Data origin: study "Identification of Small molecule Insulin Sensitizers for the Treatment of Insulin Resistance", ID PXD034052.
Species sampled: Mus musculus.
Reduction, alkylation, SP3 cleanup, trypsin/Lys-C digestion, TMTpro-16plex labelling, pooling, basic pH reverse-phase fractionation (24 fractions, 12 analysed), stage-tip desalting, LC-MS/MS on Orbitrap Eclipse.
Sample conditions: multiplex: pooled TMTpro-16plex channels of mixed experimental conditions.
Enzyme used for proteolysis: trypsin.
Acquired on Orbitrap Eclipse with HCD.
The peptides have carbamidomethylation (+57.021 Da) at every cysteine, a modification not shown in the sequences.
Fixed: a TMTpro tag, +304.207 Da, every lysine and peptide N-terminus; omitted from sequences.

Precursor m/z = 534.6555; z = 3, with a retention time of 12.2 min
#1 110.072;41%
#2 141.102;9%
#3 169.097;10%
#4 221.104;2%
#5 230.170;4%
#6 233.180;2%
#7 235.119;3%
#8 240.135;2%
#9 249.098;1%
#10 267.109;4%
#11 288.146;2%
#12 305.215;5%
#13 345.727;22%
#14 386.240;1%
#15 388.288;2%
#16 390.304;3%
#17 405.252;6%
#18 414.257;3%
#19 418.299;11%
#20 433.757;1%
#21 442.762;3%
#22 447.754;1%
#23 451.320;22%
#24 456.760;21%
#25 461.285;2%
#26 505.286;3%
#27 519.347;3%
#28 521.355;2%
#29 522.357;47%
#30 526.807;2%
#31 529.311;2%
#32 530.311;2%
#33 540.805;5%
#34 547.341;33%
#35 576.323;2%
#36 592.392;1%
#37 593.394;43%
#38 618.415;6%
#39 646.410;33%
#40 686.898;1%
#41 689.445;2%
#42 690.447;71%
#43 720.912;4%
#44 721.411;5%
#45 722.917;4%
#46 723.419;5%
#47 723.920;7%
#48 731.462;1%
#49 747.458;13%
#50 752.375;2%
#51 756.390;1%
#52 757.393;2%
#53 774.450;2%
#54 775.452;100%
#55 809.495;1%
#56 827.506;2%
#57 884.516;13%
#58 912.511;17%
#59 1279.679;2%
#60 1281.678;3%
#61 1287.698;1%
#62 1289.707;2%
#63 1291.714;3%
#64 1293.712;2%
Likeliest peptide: LEVEHPAAK (prob. 99%)
Elemental formula: C60[13C]14H122N14[15N]4O20 | Monoisotopic mass: 1600.9434 Da | Matched intensity: 86% | Bonds covered: 8 of 8 | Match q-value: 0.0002 | Protein: T-complex protein 1 subunit alpha (Tcp1, P11983) | Observed mass: 1600.945 Da
Identified fragments: 110.072 (Imm-H), 141.102 (PA-CO internal), 169.097 (PA internal), 235.119 (HP internal), 240.135 (PAA internal), 249.098 (EH-H2O internal), 267.109 (EH internal), 305.215 (cleaved tag), 345.727 (y4++), 390.304 (a1), 414.257 (y5++), 418.299 (b1), 447.754 (b5-H2O++), 451.320 (y1), 456.760 (b5++), 505.286 (b6++), 519.347 (a2), 522.357 (y2), 540.805 (b7++), 547.341 (b2), 576.323 (b8++), 593.394 (y3), 618.415 (a3), 646.410 (b3), 690.447 (y4), 747.458 (a4), 775.452 (b4), 827.506 (y5), 884.516 (a5), 912.511 (b5)